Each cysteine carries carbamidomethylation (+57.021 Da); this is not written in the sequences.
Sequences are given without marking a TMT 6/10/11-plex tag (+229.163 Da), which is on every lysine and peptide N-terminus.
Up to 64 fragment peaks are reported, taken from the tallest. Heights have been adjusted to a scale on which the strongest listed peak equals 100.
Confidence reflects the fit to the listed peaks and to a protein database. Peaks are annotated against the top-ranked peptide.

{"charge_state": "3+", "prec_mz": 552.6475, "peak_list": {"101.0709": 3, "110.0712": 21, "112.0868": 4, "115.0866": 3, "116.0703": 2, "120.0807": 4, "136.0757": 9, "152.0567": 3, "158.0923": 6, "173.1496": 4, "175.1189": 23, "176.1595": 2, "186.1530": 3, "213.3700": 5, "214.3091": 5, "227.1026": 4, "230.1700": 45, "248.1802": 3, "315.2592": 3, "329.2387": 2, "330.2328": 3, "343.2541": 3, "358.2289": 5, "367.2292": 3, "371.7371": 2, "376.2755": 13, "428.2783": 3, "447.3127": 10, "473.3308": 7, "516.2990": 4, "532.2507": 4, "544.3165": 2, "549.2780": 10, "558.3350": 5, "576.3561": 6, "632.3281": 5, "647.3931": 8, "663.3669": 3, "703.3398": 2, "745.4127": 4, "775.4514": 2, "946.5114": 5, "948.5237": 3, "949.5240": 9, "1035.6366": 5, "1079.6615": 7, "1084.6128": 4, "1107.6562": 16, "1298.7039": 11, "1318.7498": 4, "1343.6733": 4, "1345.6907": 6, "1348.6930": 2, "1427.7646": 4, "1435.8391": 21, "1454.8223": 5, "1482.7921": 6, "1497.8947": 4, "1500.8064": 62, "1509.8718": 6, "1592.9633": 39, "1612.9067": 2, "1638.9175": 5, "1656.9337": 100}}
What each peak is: y1 (175.1189), y5 (549.2780), y10 (1298.7039), b1 (358.2289), b3 (516.2990), b4 (663.3669), b6 (1107.6562), b9 (1318.7498), y1-17 (158.0923), y5-17 (532.2507), a1 (330.2328), a6 (1079.6615), imm. Q (101.0709), imm. R-17 (112.0868), imm. F (120.0807), imm. Y (136.0757), whole tag (230.1700)
Leading candidate: QGTFSKPGGYR
Match confidence: 0.99
Elemental formula: C69[13C]8H120N18[15N]2O20
Theoretical neutral mass: 1654.9197 Da
Precursor mass error: +0.6 ppm
Matched intensity: 27%
Bonds covered: 6 of 10
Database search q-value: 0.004
Source protein: Guanylate-binding protein 2 (GBP2, P32456)
Location: 422-432
Taxon: Homo sapiens

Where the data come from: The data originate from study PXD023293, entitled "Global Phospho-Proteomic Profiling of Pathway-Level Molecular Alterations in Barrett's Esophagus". The sample was taken from Homo sapiens. The protease here was trypsin. Instrument for these spectra: Q Exactive HF-X. Where isotope peaks gave a fragment's charge, it was converted to its singly charged m/z.